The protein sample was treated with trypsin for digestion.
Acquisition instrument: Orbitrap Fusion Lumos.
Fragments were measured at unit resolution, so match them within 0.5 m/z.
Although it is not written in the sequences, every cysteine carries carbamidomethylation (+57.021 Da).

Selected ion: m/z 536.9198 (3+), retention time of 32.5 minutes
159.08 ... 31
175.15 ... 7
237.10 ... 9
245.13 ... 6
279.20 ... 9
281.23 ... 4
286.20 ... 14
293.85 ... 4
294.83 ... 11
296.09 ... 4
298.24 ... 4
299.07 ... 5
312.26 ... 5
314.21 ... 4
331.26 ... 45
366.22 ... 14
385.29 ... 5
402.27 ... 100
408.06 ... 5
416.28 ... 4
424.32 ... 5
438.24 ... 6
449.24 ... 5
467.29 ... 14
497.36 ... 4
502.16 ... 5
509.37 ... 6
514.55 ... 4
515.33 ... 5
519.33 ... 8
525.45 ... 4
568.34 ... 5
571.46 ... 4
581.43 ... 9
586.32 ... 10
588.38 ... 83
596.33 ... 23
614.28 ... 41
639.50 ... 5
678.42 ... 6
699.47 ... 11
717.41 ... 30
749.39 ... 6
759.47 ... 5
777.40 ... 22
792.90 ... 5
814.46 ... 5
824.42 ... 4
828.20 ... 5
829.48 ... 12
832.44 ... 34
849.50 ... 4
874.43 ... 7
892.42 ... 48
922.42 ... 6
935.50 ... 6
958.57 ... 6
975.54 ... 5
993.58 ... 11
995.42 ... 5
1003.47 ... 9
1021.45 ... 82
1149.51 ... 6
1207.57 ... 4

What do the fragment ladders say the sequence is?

The precursor appears at m/z 536.9198 with charge 3+; its neutral mass is 1607.738 Da.

Stepping through the y ions from the C-terminus, beginning from water plus a proton (19.018):
y1 175.15: +156.13 = R
y? 331.26: +156.11 = a gap that may be R, or G + V (this step gives no order)
y? 402.27: +71.01 = A
y? 588.38: +186.11 = W
y? 717.41: +129.03 = E
y? 832.44: +115.03 = D
y? 995.42: +162.98 = Y
From the final y ion to the whole peptide (MH+): 613.32 = a stretch that the mass alone does not identify

The b-ion series, read from the N-terminus, with a start of 1.007 (one proton):
b2 237.10: +236.09 = a gap that may be H + V (this step gives no order)
b3 366.22: +129.12 = E
b4 467.29: +101.07 = T
b5 614.28: +146.99 = F
b6 777.40: +163.12 = Y
b7 892.42: +115.02 = D
b8 1021.45: +129.03 = E
b9 1207.57: +186.12 = W

That gives <gap 236.09>ETFYDEWA<gap 156.11>R; these steps do not settle the rest.

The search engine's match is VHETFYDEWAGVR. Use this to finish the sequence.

236.09 Da is VH, whose residues add up to 236.127.
156.11 Da is GV, whose residues add up to 156.090.
Whole peptide: calculated 1607.737 Da, measured 1607.738.

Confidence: high, 99%
Peak annotations:
- 402.27: y4+
- 588.38: y5+
- 1021.45: b8+
- 892.42: b7+
- 331.26: y3+
- 614.28: b5+
- 832.44: y7+
- 159.08: immonium W
- 717.41: y6+
- 596.33: b5-H2O+
- 777.40: b6+
- 467.29: b4+
- 366.22: b3+
- 294.83: y5++
- 699.47: y6-H2O+
- 586.32: a5+
- 237.10: b2+
- 1003.47: b8-H2O+
- 175.15: y1+
- 874.43: b7-H2O+
- 814.46: y7-H2O+
- 759.47: b6-H2O+
- 385.29: y4-NH3+
- 995.42: y8+
- 449.24: b4-H2O+
- 314.21: y3-NH3+
- 1207.57: b9+